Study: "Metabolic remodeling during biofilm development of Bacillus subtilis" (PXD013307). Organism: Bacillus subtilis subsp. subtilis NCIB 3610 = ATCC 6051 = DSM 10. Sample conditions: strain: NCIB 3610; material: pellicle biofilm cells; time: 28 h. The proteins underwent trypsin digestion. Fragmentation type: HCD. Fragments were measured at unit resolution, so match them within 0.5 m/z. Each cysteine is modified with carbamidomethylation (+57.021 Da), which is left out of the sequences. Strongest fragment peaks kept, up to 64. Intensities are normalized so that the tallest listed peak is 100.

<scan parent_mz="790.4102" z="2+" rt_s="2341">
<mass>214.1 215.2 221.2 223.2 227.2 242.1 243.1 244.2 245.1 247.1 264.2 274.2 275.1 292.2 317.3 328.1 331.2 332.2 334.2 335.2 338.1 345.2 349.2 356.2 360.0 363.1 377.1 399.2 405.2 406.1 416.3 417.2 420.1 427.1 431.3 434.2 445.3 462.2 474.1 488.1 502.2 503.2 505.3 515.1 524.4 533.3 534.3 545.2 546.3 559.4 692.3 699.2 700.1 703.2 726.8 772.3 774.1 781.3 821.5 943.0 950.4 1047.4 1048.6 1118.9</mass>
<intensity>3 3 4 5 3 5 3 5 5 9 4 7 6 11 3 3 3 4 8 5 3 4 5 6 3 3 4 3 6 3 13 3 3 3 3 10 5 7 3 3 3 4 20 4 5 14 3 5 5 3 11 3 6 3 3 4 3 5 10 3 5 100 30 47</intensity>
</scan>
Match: KYGLAPEEFEAAVR - very high, 99%
Mods: none; Matched intensity: 66%; Backbone bonds with an ion: 10 of 13; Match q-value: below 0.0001; Source protein: Phosphoserine phosphatase (serB, P94512); Protein's organism: Bacillus subtilis; Precursor neutral mass: 1578.806 Da; Residues the ladder does not order: K1-Y2, A12-R14
Fragment assignments:
1047.4: y9
1118.9: y10
1048.6: y9 iso1
505.3: a5
533.3: b5
416.3: y4
292.2: b2
692.3: y6
434.2: a4
821.5: y7
462.2: b4
349.2: b3
950.4: y8
545.2: y5
445.3: b4-NH3
332.2: b3-NH3
264.2: a2
345.2: y3
534.3: b5 iso1
417.2: y4 iso1
331.2: b3-H2O
399.2: y4-NH3
328.1: y3-NH3